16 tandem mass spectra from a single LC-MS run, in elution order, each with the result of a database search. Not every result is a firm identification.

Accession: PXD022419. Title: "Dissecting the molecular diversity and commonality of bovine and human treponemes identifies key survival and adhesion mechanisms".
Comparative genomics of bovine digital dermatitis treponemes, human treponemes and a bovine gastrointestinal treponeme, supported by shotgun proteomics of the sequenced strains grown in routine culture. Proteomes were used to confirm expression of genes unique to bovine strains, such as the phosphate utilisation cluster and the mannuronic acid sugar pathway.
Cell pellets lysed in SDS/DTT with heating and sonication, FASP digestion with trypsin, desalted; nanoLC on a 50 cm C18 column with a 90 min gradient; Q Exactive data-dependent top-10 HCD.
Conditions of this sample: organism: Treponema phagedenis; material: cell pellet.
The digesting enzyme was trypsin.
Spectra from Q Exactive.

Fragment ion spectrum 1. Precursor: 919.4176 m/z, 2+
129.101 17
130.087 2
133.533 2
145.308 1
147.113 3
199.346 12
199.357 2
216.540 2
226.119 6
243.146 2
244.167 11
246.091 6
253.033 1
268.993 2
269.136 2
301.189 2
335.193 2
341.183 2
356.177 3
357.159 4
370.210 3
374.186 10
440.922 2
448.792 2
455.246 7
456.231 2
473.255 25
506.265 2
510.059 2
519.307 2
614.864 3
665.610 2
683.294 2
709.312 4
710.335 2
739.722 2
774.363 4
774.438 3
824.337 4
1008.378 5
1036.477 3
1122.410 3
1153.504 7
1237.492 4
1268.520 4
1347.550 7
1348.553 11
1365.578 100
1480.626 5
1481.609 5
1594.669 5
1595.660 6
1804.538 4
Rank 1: MNKVPDLTDDDVDNPK, carrying a sodium ion in place of a proton (+21.982 Da) at an undetermined site (probable, 90%)
Assigned peaks:
129.101  y1-H2O
130.087  y1-NH3
147.113  y1
243.146  int. NK
244.167  y2
246.091  b2
341.183  y3-NH3
356.177  b3-H2O
357.159  b3-NH3
374.186  b3
455.246  b4-H2O
456.231  b4-NH3
473.255  b4
709.312  y6
824.337  y7
1153.504  y10
1268.520  y11
1480.626  b13
1594.669  b14
1595.660  b14 M+1

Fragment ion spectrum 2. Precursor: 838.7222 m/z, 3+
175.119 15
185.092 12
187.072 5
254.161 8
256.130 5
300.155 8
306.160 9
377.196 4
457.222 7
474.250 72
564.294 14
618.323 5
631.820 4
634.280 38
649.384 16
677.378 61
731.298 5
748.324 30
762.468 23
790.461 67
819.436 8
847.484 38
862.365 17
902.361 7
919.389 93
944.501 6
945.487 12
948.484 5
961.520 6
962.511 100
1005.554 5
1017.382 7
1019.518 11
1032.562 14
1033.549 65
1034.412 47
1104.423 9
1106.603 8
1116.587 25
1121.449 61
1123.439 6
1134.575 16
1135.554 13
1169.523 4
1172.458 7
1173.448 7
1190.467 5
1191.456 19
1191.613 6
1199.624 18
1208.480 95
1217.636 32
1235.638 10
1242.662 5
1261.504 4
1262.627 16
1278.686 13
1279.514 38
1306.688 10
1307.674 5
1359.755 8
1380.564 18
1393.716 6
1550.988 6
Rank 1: RPYFIIGN(+0.98)ATTASSDGNNC(+57.02)PAMR (confident, 99%)
Modified residues: deamidation on N8 and carbamidomethylation on C19
Assigned peaks:
175.119  y1
187.072  int. N(+0.98)A
254.161  b2
306.160  y2
377.196  y3
457.222  y4-NH3
474.250  y4
564.294  b4
618.323  b11++
634.280  y5
649.384  a5
677.378  b5
731.298  y6-NH3
748.324  y6
762.468  a6
790.461  b6
847.484  b7
862.365  y7
902.361  y8-NH3
919.389  y8
944.501  b8-H2O
945.487  b8-NH3
962.511  b8
1005.554  a9
1017.382  y9-NH3
1033.549  b9
1034.412  y9
1104.423  y10-NH3
1116.587  b10-H2O
1121.449  y10
1190.467  y11-H2O
1191.456  y11-NH3
1208.480  y11
1217.636  b11-H2O
1235.638  b11
1261.504  y12-H2O
1278.686  a12
1279.514  y12
1306.688  b12
1380.564  y13
1393.716  b13

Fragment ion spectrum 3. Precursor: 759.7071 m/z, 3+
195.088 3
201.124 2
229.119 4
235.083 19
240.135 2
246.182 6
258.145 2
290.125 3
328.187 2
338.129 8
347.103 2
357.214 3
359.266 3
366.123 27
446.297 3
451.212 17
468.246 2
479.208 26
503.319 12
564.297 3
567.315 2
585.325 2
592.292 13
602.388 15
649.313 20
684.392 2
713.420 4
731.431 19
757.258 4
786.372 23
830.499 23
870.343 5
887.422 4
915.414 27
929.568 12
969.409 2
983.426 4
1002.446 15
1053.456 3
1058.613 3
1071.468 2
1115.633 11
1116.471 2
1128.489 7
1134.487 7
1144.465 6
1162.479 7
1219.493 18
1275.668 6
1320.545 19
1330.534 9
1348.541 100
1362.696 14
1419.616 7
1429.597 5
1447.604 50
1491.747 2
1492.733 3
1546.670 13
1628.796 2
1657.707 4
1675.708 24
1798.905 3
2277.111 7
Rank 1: HN(-17.03)MILGHESC(+57.02)GEVVEVGSLVK (likely, 75%)
Assigned peaks:
195.088  int. GH
201.124  int. SL
229.119  int. EV
235.083  b2
240.135  int. GSL-H2O
246.182  y2
258.145  int. GSL
328.187  int. EVV
338.129  a3
347.103  int. C(+57.02)GE
357.214  y7-H2O++
359.266  y3
366.123  b3
446.297  y4
451.212  a4
479.208  b4
503.319  y5
564.297  a5
592.292  b5
602.388  y6
649.313  b6
713.420  y7-H2O
731.431  y7
786.372  b7
830.499  y8
887.422  a8
915.414  b8
929.568  y9
1002.446  b9
1058.613  y10
1115.633  y11
1134.487  a10
1144.465  b10-H2O
1162.479  b10
1219.493  b11
1275.668  y12
1320.545  a12
1330.534  b12-H2O
1348.541  b12
1362.696  y13
1419.616  a13
1429.597  b13-H2O
1447.604  b13
1491.747  y14
1546.670  b14
1628.796  y15
1657.707  b15-H2O
1675.708  b15
1798.905  y17
2277.111  precursor

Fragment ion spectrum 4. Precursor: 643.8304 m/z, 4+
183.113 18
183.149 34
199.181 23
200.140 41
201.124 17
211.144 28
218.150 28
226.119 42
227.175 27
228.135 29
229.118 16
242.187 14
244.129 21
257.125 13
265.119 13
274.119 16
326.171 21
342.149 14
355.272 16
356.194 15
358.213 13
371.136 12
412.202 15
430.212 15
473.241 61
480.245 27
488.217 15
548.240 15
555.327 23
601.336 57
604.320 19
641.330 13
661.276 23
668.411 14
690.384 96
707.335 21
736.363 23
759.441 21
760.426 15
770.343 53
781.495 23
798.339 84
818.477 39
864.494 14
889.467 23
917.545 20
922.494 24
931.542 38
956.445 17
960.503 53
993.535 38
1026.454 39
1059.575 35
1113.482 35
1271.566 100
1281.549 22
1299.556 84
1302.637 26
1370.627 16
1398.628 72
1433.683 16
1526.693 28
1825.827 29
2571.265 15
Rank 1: GDDKSASHIDSWVQQVKPIFDKA picked at isotope +1 (confident, 99%)
Modified residues: none
Assigned peaks:
200.140  y2-H2O
201.124  y2-NH3
218.150  y2
356.194  int. VQQ
358.213  int. PIF
473.241  int. PIFD
480.245  y4
488.217  int. DSWV
548.240  b11-H2O++
601.336  int. PIFDK
661.276  b7
690.384  y6
770.343  a8
798.339  b8
818.477  y7
917.545  y8
1026.454  b10
1113.482  b11
1271.566  a12
1281.549  b12-H2O
1299.556  b12
1370.627  a13
1398.628  b13
1526.693  b14

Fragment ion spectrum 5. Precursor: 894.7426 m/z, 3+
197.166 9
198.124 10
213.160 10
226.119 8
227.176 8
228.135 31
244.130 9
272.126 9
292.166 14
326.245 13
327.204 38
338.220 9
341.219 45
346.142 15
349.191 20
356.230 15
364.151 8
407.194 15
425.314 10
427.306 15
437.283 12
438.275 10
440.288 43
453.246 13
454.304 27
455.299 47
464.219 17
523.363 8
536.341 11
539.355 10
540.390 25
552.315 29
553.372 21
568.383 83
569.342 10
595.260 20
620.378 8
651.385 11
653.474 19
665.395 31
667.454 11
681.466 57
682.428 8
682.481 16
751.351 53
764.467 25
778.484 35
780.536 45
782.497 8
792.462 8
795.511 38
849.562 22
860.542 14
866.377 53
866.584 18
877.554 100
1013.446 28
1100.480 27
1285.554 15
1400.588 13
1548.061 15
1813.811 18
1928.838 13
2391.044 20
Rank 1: YKDTFVDGIDKDANSFN(+0.98)GVMDAMK (confident, 99%)
Modified residues: deamidation on N17
Assigned peaks:
272.126  int. VDG
292.166  b2
346.142  int. VMD
349.191  y3
364.151  int. DTF
407.194  b3
464.219  y4
595.260  y5
751.351  y7
866.377  y8
1013.446  y9
1100.480  y10
1285.554  y12
1400.588  y13
1813.811  y17
1928.838  y18
2391.044  y22

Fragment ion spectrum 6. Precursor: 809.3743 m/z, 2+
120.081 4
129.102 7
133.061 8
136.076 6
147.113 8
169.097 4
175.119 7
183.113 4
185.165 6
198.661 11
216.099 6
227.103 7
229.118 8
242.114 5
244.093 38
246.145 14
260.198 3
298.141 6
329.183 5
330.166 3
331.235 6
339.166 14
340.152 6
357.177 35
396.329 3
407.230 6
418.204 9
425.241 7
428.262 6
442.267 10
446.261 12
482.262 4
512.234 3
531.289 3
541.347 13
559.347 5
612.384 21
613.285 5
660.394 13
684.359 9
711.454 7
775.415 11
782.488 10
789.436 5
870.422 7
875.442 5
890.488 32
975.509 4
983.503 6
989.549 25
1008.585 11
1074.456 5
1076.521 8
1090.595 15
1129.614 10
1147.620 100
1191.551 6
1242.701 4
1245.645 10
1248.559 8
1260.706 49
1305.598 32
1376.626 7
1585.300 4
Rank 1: SGPAGGDWDMLIGEGR (probable, 90%)
Modified residues: none
Assigned peaks:
175.119  y1
242.114  b3
418.204  y4
531.289  y5
775.415  y7
1076.521  y9
1191.551  y10
1248.559  y11
1305.598  y12
1376.626  y13

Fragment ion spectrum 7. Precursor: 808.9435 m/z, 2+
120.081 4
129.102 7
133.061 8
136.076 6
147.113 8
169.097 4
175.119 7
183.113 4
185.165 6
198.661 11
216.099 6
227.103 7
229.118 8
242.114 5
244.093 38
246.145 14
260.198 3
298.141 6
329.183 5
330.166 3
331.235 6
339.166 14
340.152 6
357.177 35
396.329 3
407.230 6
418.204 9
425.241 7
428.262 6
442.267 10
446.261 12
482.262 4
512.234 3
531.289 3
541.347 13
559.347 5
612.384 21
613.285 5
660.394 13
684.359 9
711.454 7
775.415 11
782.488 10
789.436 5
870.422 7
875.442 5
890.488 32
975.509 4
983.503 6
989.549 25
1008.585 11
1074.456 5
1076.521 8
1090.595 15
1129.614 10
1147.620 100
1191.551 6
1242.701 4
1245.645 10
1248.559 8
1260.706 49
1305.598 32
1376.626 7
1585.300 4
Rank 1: LN(+0.98)QIGTVTETIDAIK (confident, 98%)
Modified residues: deamidation on N2
Assigned peaks:
129.102  y1-H2O
147.113  y1
216.099  int. N(+0.98)Q-CO
229.118  b2
244.093  int. N(+0.98)Q
260.198  y2
329.183  a3
330.166  int. VTE
331.235  y3
339.166  b3-H2O
340.152  b3-NH3
357.177  b3
446.261  y4
559.347  y5
660.394  y6
789.436  y7
890.488  y8
989.549  y9
1090.595  y10
1129.614  y11-H2O
1147.620  y11
1242.701  y12-H2O
1260.706  y12

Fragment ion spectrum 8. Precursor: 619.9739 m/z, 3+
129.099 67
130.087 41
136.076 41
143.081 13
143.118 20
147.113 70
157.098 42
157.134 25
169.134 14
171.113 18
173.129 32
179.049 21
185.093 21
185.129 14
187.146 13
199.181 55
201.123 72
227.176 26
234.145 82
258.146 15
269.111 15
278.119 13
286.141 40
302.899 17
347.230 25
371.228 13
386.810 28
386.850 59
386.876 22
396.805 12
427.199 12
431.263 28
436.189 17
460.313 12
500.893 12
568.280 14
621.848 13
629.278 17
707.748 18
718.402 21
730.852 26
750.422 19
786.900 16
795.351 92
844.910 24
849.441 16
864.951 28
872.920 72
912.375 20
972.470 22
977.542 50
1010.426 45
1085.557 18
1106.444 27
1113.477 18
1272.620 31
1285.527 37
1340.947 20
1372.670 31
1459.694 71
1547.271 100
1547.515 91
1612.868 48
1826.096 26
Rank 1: IGDISTADITMEEILSK plus a sodium ion in place of a proton (+21.982 Da), site not determined (probable, 90%)
Assigned peaks:
130.087  y1-NH3
143.118  a2
147.113  y1
171.113  b2
234.145  y2
258.146  a3
286.141  b3
347.230  y3
460.313  y4
718.402  y6
786.900  y14++
795.351  b8
849.441  y7
872.920  y16++
1372.670  y12
1459.694  y13

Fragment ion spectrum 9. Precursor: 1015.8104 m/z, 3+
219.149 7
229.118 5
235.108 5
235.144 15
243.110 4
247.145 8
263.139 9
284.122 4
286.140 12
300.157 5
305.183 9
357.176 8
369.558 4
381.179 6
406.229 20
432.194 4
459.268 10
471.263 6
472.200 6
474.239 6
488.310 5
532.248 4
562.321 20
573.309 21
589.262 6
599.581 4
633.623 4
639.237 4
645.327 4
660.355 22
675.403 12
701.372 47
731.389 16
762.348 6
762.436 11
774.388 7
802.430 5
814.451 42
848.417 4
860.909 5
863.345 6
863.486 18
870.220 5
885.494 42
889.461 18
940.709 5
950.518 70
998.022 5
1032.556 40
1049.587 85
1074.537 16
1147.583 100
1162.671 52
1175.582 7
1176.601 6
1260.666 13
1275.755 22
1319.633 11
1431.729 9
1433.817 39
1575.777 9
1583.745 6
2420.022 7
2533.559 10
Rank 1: FVAETM(+15.99)LSEMQN(+0.98)AGSGNIDFAIQNAGGVR picked at isotope +1 (possible, 50%) or FVAETMLSEM(+15.99)QNAGSGNIDFAIQNAGGVR picked at isotope +2 (unlikely, 15%) or FVAETM(+15.99)LSEMQ(+0.98)NAGSGNIDFAIQNAGGVR picked at isotope +1 (unlikely, 15%) or FVAETM(+15.99)LSEMQNAGSGNIDFAIQNAGGVR picked at isotope +2 (unlikely, 5%)
Assigned peaks, taking the likeliest candidate:
219.149  a2
243.110  int. NAG
247.145  b2
300.157  int. VAE
459.268  y5
573.309  y6
701.372  y7
814.451  y8
885.494  y9
1032.556  y10
1147.583  y11
1260.666  y12
1431.729  y14
1575.777  y16

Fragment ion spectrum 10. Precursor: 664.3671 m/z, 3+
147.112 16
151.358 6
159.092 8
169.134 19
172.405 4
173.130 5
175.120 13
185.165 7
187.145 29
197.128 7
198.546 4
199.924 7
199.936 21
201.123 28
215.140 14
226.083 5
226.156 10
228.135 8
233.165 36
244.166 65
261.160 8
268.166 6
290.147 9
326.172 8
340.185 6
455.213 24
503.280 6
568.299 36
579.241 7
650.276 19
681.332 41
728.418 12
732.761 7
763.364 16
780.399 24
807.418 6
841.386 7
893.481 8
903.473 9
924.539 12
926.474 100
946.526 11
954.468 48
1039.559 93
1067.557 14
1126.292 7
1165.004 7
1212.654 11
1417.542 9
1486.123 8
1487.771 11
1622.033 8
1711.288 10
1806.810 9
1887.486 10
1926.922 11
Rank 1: FLFQEPGLLPVEEIIPK and a sodium ion in place of a proton (+21.982 Da), position not fixed by the fragments (possible, 40%)
Assigned peaks:
147.112  y1
226.156  y2-H2O
233.165  a2
244.166  y2
261.160  b2
268.166  int. PGL
326.172  int. PVE
455.213  int. PVEE
568.299  int. PVEEI
728.418  y6
841.386  b7
924.539  y8
926.474  a8
954.468  b8
1039.559  a9
1067.557  b9

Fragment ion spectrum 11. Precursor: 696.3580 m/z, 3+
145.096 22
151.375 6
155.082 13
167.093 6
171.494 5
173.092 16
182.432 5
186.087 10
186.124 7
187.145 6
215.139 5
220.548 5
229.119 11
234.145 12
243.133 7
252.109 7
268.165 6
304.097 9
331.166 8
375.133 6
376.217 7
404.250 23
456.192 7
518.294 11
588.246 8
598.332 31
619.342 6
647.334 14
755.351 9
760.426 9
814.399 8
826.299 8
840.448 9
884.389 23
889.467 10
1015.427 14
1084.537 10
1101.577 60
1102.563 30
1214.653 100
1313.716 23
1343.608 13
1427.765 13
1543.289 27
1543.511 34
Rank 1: ATLDGMANVLNEFLH(+57.02)GISK (possible, 40%)
Assigned peaks:
145.096  a2
155.082  b2-H2O
173.092  b2
186.087  int. AN
187.145  int. TL-CO
215.139  int. TL
229.119  int. LD
234.145  y2
252.109  int. H(+57.02)G
268.165  b3-H2O
304.097  int. DGM
375.133  int. DGMA
404.250  y4
598.332  y5
1084.537  y9-NH3
1101.577  y9
1214.653  y10
1313.716  y11
1427.765  y12

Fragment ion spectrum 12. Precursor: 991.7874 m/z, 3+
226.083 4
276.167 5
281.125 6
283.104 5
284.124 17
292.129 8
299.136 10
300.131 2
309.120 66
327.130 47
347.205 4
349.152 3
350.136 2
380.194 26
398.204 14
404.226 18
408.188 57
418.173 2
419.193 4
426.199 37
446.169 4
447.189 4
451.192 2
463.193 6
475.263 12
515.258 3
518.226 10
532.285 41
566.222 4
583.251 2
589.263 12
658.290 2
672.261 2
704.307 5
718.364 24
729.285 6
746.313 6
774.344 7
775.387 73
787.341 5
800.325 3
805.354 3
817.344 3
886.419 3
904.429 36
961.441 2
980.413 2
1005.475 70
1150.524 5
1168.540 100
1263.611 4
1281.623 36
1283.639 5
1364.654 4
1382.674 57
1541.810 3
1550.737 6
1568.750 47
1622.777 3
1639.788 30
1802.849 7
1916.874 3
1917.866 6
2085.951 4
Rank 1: AN(-17.03)GTVYQGNPADYAWTLYTEGWGAGATR (likely, 70%)
Assigned peaks:
226.083  b3
276.167  y2
284.124  int. PAD
292.129  int. YQ
299.136  a4
300.131  int. QGN
309.120  b4-H2O
327.130  b4
347.205  y3
349.152  int. YQG
350.136  int. ADY
398.204  a5
404.226  y4
408.188  b5-H2O
426.199  b5
447.189  int. PADY
463.193  int. YQGN
475.263  y5
515.258  y6-NH3
518.226  int. PADYA
532.285  y6
589.263  b6
704.307  int. PADYAW
718.364  y7
774.344  b8
775.387  y8
886.419  y9-H2O
904.429  y9
1005.475  y10
1150.524  y11-H2O
1168.540  y11
1263.611  y12-H2O
1281.623  y12
1364.654  y13-H2O
1382.674  y13
1550.737  y14-H2O
1568.750  y14
1639.788  y15
1802.849  y16
1917.866  y17
2085.951  y19

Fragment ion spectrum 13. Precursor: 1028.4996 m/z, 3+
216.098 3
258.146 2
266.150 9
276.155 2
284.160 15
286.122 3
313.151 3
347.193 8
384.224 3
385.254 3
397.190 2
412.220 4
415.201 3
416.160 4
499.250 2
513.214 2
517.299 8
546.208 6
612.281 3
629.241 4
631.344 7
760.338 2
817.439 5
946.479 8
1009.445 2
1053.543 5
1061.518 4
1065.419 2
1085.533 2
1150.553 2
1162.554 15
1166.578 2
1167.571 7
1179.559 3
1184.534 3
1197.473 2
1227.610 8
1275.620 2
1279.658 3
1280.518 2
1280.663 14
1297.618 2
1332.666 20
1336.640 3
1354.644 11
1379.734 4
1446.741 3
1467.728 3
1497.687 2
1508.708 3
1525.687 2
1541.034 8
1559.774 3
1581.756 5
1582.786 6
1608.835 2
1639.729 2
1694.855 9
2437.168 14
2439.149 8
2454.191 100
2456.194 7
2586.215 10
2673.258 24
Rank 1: SGAPVSMPGMMETILNLGLTDESVNGLAEK with a sodium ion in place of a proton (+21.982 Da); the site is not settled (probable, 90%)
Assigned peaks:
216.098  b3
258.146  y2-H2O
266.150  int. PVS-H2O
276.155  y2
284.160  int. PVS
286.122  int. MPG
313.151  b4
347.193  y3
384.224  a5
412.220  b5
415.201  int. PVSM
499.250  b6
517.299  y5
612.281  b7-H2O
631.344  y6
817.439  y8
946.479  y9
1061.518  y10
1150.553  y21++
1162.554  y11
1197.473  b12
1227.610  y23++
1275.620  y12
1280.518  b13-H2O
1332.666  y13
1336.640  y25++
1559.774  y15
2437.168  y23-NH3
2454.191  y23

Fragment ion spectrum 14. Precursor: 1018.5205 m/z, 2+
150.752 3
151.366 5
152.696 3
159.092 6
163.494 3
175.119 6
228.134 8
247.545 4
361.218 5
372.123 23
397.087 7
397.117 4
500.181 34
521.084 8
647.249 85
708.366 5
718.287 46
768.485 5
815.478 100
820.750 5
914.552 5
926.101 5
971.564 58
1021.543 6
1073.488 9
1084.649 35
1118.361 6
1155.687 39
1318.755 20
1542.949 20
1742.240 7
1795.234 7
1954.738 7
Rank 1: C(+39.99)EVQFAYAIGVPFPISVR (likely, 70%)
Assigned peaks:
175.119  y1
228.134  int. VQ
361.218  y3
372.123  b3
500.181  b4
647.249  b5
718.287  b6
815.478  y7
914.552  y8
971.564  y9
1084.649  y10
1155.687  y11
1318.755  y12

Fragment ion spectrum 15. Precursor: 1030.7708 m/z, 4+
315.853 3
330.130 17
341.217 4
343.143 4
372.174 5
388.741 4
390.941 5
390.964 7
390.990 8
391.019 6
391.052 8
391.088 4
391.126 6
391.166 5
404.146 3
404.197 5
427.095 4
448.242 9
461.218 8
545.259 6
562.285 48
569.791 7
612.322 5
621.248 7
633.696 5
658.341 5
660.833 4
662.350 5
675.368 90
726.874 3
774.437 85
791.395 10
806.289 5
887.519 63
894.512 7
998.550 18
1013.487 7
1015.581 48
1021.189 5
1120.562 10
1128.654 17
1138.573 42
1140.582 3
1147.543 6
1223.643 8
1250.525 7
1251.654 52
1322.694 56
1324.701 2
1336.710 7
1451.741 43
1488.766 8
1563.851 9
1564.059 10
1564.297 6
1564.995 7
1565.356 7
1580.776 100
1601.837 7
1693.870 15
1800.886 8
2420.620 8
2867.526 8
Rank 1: EDLPIRPTDTIAEELYTLTENNTNDMLQLVLNSDVK picked at isotope +2 (likely, 80%)
Assigned peaks:
330.130  int. AEE
341.217  int. QLV
372.174  int. EEL
448.242  y4
545.259  y5-NH3
562.285  y5
569.791  b10++
658.341  y6-NH3
675.368  y6
774.437  y7
887.519  y8
998.550  y9-NH3
1015.581  y9
1120.562  b10-H2O
1128.654  y10
1138.573  b10
1251.654  b11
1322.694  b12
1451.741  b13
1488.766  y13
1580.776  b14
1693.870  b15
1800.886  y16-NH3

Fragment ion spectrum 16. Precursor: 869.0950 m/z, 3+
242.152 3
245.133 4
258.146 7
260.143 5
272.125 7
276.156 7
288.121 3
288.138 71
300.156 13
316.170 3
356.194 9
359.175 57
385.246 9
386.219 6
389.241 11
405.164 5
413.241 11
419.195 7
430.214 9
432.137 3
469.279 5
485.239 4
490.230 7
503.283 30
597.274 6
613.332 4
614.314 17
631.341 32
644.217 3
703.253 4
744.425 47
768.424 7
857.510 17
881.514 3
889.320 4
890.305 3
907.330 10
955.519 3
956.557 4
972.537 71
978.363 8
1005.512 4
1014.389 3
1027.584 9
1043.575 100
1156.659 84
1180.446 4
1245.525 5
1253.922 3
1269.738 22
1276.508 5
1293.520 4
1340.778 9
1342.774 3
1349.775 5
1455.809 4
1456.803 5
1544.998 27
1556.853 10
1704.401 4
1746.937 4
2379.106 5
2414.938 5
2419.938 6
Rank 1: (+43.01)-IMAADSNDSTTDAILADIIQNLEK (probable, 85%)
Modified residues: carbamylation on the N-terminus
Assigned peaks:
242.152  int. IQ
258.146  y2-H2O
260.143  a2
276.156  y2
288.121  int. TDA
288.138  b2
300.156  int. DAI
356.194  int. IQN
359.175  b3
389.241  y3
405.164  int. DSTT
413.241  int. DAIL
430.214  b4
432.137  int. DSND
469.279  int. IIQN
485.239  int. QNLE
503.283  y4
613.332  y5-H2O
614.314  y5-NH3
631.341  y5
744.425  y6
857.510  y7
955.519  y8-NH3
972.537  y8
1043.575  y9
1156.659  y10
1269.738  y11
1340.778  y12
1455.809  y13
1456.803  y13 M+1
1556.853  y14